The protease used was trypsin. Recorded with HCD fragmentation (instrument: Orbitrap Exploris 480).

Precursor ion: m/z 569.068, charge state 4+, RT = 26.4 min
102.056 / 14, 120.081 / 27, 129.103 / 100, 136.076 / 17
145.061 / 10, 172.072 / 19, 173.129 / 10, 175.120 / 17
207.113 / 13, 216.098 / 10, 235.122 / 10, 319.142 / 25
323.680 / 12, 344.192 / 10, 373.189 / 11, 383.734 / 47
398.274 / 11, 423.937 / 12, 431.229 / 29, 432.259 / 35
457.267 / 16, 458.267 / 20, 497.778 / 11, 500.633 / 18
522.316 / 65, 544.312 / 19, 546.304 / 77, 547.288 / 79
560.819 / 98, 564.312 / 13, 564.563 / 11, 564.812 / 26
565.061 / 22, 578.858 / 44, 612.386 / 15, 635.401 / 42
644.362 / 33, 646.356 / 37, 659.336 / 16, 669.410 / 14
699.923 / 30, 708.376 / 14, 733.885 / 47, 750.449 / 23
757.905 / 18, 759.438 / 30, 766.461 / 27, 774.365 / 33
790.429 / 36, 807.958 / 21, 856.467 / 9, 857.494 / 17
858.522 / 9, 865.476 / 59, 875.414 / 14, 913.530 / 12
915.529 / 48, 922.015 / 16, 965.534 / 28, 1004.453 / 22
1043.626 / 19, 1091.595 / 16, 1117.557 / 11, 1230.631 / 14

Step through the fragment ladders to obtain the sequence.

The 4+ precursor at m/z 569.068 corresponds to a neutral mass of 2272.243 Da.

y series, C-terminal end first, starting from the mass of water plus a proton (19.018):
y1 175.120: +156.102 = R
y3 432.259: +257.139 = a gap that could be E + K, or R + T
y4 547.288: +115.029 = D
y5 646.356: +99.068 = V
y6 759.438: +113.082 = L/I
y(n) 915.529: +156.091 = a gap that could be R, or G + V
y(n) 1043.626: +128.097 = K
Delta (MH+ - last y): 1229.62 = a gap, left open

Start at 1.007 (a proton) and follow the b series from the N-terminus:
b(n) 344.192: +343.185 = a gap, left open
b(n) 431.229: +87.037 = S
b(n) 544.312: +113.083 = L/I
b(n) 659.336: +115.024 = D
b(n) 774.365: +115.029 = D
b(n) 875.414: +101.049 = T
b(n) 1004.453: +129.039 = E
b(n) 1230.631: +226.178 = a gap consistent with L/I + L/I

Result: {343.185}SLDDTE{226.178}K{156.091}LVD{257.139}R, incomplete where a mass is shown. L stands for leucine or isoleucine, which have the same mass.

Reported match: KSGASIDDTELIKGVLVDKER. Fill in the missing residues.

The gap of 343.185 is KSGA, calculated 343.186.
The gap of 226.178 is LI, calculated 226.168.
The gap of 156.091 is GV, calculated 156.090.
The gap of 257.139 is KE, calculated 257.138.
Whole peptide: calculated 2272.227 Da, measured 2272.243.

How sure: high, 99%
Assignments: 175.120 [y(1)], 432.259 [y(3)], 547.288 [y(4)], 646.356 [y(5)], 323.680 [y(5)++], 759.438 [y(6)], 915.529 [y(8)], 458.267 [y(8)++], 1043.626 [y(9)], 522.316 [y(9)++], 578.858 [y(10)++], 635.401 [y(11)++], 423.937 [y(11)+++], 699.923 [y(12)++], 750.449 [y(13)++], 500.633 [y(13)+++], 807.958 [y(14)++], 865.476 [y(15)++], 922.015 [y(16)++], 965.534 [y(17)++], 344.192 [b(4)], 431.229 [b(5)], 544.312 [b(6)], 659.336 [b(7)], 774.365 [b(8)], 875.414 [b(9)], 1004.453 [b(10)], 1230.631 [b(12)], 708.376 [b(14)++], 757.905 [b(15)++], 856.467 [y(15)-H2O++], 207.113 [b(5)-H2O++], 564.563 [precursor-H2O++++], 564.812 [precursor-NH3++++], 145.061 [internal SG], 216.098 [internal SGA], 457.267 [internal TELI], 102.056 [imm E], 565.061 [precursor-NH3++++ iso1]